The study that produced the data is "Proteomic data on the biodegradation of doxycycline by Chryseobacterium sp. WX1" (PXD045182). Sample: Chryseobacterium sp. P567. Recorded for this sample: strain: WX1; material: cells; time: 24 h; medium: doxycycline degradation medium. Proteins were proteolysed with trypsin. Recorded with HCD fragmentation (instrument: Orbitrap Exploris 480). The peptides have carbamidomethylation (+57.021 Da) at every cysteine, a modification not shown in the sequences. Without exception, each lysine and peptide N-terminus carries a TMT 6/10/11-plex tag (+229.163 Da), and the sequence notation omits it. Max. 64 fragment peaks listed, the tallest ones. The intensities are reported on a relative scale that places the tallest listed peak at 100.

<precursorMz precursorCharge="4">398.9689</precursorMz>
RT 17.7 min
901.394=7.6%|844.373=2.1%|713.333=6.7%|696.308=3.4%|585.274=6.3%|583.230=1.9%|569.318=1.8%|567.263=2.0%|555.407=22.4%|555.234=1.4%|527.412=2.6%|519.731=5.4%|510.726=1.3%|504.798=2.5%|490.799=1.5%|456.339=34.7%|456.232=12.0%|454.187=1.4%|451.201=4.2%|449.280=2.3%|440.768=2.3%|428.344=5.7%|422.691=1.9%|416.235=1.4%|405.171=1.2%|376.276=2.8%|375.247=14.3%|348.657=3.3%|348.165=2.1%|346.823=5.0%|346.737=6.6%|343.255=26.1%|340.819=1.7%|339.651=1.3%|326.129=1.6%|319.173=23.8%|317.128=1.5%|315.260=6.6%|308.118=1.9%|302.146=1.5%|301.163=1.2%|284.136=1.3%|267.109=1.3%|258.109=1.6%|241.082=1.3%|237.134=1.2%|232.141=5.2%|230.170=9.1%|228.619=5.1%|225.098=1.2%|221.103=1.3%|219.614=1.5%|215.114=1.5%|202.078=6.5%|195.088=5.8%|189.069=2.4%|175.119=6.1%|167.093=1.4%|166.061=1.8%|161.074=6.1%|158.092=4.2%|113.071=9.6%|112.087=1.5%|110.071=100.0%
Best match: LIVHGMQEHSGR (confidence 0.99)
Mods: only the fixed ones
Bonds covered: 11 of 11
Neutral mass: 1591.846 Da
Order not fixed by the main ion series: none
Fragment matches: 175.12 -> y1; 232.14 -> y2; 319.17 -> y3; 456.23 -> y4; 228.62 -> y4++; 585.27 -> y5; 713.33 -> y6; 844.37 -> y7; 422.69 -> y7++; 901.39 -> y8; 451.20 -> y8++; 519.73 -> y9++; 346.82 -> y9+++; 343.26 -> b1; 456.34 -> b2; 555.41 -> b3; 346.74 -> b4++; 375.25 -> b5++; 440.77 -> b6++; 504.80 -> b7++; 569.32 -> b8++; 158.09 -> y1-NH3; 215.11 -> y2-NH3; 301.16 -> y3-H2O; 302.15 -> y3-NH3; 219.61 -> y4-H2O++; 567.26 -> y5-H2O; 284.14 -> y5-H2O++; 696.31 -> y6-NH3; 348.17 -> y6-H2O++; 348.66 -> y6-NH3++; 510.73 -> y9-H2O++; 315.26 -> a1; 428.34 -> a2; 527.41 -> a3; 161.07 -> int. GM-CO; 167.09 -> int. HG-CO; 189.07 -> int. GM; 195.09 -> int. HG; 225.10 -> int. HS; 237.13 -> int. VH; 258.11 -> int. QE; 267.11 -> int. EH; 317.13 -> int. GMQ; 326.13 -> int. HGM; 454.19 -> int. HGMQ; 110.07 -> imm(H); 112.09 -> imm(R-NH3); 230.17 -> tag ion